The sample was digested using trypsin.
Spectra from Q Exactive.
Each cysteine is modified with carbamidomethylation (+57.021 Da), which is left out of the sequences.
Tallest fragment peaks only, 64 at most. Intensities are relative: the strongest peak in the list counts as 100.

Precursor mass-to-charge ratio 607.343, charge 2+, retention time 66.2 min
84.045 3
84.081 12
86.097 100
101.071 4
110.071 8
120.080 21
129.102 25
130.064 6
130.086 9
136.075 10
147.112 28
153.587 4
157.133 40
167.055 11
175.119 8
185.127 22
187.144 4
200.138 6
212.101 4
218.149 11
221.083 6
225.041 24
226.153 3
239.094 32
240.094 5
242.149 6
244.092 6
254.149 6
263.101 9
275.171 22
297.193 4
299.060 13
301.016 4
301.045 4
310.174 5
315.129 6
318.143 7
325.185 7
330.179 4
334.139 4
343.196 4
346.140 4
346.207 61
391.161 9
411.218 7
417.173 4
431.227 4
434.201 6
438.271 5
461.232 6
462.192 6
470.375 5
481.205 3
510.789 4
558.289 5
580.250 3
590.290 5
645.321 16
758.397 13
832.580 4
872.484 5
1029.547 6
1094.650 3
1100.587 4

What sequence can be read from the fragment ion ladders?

The 2+ precursor at m/z 607.343 corresponds to a neutral mass of 1212.671 Da.

Series: y; read from: C-terminus; start: water plus a proton (19.018):
y1 147.112: +128.094 = K
y2 310.174: +163.062 = Y
y3 411.218: +101.044 = T
y4 558.289: +147.071 = F
y5 645.321: +87.032 = S
y6 758.397: +113.076 = L/I
y? 1029.547: +271.150 = unidentified residues
y? 1100.587: +71.040 = A
How far from the last y ion to MH+? 113.09 = L/I

b ions read from the N-terminal end; the starting point is a proton (1.007):
b2 185.127: +184.120 = a gap that may be A + L/I (this step gives no order)
b3 242.149: +57.022 = G
b4 343.196: +101.047 = T

Given the precursor mass, the b ion at 343.196 and the y ion at 758.397 break bonds that are 113.09 apart: L/I

Calculated mass 1212.675 Da; matched peptide LAGTIISFTYK. Caveat: nothing in these steps tells L from I.

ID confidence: firm, 99%
Assignments: K-NH3 immonium 84.081, L/I immonium 86.097, F immonium 120.080, y1-H2O 129.102, y1-NH3 130.086, Y immonium 136.075, y1 147.112, a2 157.133, b2 185.127, b3 242.149, y2 310.174, b4-H2O 325.185, b4 343.196, y3 411.218, b5-H2O 438.271, y4 558.289, y5 645.321, y6 758.397, y9 1029.547, y10 1100.587